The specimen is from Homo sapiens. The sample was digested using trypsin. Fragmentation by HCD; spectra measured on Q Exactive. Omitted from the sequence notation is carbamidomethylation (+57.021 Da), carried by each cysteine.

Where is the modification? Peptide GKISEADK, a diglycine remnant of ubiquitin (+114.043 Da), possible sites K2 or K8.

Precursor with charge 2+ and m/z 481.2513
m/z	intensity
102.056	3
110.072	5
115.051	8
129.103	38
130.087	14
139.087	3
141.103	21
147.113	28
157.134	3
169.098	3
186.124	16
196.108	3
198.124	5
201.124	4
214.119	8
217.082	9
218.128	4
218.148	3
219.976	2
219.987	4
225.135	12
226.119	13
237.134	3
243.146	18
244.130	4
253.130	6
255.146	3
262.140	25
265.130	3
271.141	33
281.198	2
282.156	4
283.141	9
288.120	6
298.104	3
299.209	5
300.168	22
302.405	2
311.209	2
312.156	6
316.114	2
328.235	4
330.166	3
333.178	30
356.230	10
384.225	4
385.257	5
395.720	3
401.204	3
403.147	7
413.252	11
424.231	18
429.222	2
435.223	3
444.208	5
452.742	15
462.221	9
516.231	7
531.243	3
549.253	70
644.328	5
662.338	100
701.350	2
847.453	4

Looking at y3+ at 333.178, y5+ at 549.253 and y6+ at 662.338, the match is with K2, not with K8. The site turns out to be K2: GK(+114.04)ISEADK.

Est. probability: 0.99
Fragment annotation: 147.113 y1+ +K | 262.140 y2+ +D | 333.178 y3+ +A | 462.221 y4+ +E | 549.253 y5+ +S | 662.338 y6+ +I | 452.742 y7++ +K(+114.04) | 300.168 b2+ +GK(+114.04) | 413.252 b3+ +I | 129.103 y1-H2O+ | 130.087 y1-NH3+ | 244.130 y2-H2O+ | 444.208 y4-H2O+ | 531.243 y5-H2O+ | 644.328 y6-H2O+ | 282.156 b2-H2O+ | 283.141 b2-NH3+ | 385.257 a3+ | 201.124 int IS | 217.082 int SE | 288.120 int SEA | 298.104 int EAD-H2O | 312.156 int ISE-H2O | 316.114 int EAD | 328.235 int K(+114.04)I-CO | 330.166 int ISE | 356.230 int K(+114.04)I | 401.204 int ISEA | 403.147 int SEAD | 102.056 imm E